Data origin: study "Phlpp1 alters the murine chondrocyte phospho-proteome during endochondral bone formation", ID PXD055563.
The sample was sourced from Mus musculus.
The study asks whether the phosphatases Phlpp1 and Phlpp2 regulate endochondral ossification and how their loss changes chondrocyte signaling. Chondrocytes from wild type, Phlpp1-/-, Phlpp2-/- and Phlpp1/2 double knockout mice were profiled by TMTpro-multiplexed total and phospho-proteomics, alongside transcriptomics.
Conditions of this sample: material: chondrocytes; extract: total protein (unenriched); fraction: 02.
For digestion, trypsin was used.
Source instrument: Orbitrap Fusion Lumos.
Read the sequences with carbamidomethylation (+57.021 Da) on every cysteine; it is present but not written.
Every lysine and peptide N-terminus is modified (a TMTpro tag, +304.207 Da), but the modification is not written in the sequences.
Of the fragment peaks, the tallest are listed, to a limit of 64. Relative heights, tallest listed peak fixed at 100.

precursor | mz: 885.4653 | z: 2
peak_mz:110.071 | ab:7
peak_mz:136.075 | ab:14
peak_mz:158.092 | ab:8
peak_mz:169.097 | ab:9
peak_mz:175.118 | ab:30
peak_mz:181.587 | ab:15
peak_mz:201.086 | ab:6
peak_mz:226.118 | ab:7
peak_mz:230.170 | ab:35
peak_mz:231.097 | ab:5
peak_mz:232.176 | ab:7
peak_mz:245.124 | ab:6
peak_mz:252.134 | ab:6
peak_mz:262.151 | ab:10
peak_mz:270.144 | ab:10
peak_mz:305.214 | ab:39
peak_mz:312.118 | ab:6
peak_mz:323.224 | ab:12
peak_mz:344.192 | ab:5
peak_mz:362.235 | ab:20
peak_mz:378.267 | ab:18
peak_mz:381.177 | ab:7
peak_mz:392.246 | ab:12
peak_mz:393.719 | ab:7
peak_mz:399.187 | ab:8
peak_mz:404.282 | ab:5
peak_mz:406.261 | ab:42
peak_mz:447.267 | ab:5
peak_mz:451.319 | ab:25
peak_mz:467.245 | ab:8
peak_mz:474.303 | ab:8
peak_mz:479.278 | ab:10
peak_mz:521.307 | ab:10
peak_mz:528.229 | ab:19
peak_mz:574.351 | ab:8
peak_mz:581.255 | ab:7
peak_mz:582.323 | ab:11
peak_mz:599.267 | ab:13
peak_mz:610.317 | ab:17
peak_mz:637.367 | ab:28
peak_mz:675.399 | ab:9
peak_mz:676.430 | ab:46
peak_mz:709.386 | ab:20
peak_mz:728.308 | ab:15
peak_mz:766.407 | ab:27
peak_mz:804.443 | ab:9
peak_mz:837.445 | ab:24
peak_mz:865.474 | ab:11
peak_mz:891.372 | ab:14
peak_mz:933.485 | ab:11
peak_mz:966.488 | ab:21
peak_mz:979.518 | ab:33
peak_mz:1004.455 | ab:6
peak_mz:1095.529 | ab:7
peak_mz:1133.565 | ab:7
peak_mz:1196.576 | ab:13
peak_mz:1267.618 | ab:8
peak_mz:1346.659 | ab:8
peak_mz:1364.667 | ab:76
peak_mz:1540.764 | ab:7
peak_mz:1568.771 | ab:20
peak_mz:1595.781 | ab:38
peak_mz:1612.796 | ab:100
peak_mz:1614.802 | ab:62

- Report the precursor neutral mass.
  The calculation (m/z − 1.00728) × 2 returns 1768.916 Da.

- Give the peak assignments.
  y(1) +R 175.118
y(2) +S 262.151
y(4) +LV 474.303
y(5) +Y 637.367
y(6) +E 766.407
y(7) +A 837.445
y(8) +E 966.488
y(9) +E 1095.529
y(10) +T 1196.576
y(11) +A 1267.618
y(12) +P 1364.667
b(1) +T 406.261
b(3) +PA 574.351
b(4) +T 675.399
b(5) +E 804.443
b(6) +E 933.485
b(8) +AE 1133.565
y(1)-NH3 158.092
y(2)-NH3 245.124
y(3)-NH3 344.192
y(12)-H2O 1346.659
a(1) 378.267
internal PAT-H2O 252.134
internal PAT 270.144
internal PATE 399.187
internal PATEE 528.229
internal PATEEA 599.267
immonium Y 136.075
intact tag 305.214

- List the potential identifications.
  TPATEEAEYLVSR (prob. 0.99)